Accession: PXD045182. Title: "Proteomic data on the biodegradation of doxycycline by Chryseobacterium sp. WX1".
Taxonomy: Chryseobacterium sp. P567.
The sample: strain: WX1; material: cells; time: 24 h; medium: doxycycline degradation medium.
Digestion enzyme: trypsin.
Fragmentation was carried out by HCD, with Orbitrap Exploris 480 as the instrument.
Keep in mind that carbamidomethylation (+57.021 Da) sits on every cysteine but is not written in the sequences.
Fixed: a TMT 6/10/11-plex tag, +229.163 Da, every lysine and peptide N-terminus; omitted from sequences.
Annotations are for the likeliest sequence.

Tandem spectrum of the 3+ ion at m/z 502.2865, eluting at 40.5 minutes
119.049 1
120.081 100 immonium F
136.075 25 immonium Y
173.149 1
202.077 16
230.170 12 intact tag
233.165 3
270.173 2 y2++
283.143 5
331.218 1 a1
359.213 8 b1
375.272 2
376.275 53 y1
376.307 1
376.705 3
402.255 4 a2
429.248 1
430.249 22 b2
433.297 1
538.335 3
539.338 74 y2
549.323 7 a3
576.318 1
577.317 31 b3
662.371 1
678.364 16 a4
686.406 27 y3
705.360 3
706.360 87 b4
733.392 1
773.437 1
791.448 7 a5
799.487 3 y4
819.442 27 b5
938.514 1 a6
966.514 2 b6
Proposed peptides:
- EAFELFYK (very high, 99%)
PTMs: only the fixed ones | Chemical formula: C68[13C]8H111N11[15N]2O18 | Monoisotopic mass: 1503.8379 Da | Mass error: -0.2 ppm | Bond coverage: 7 of 7 | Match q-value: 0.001 | Precursor neutral mass: 1503.838 Da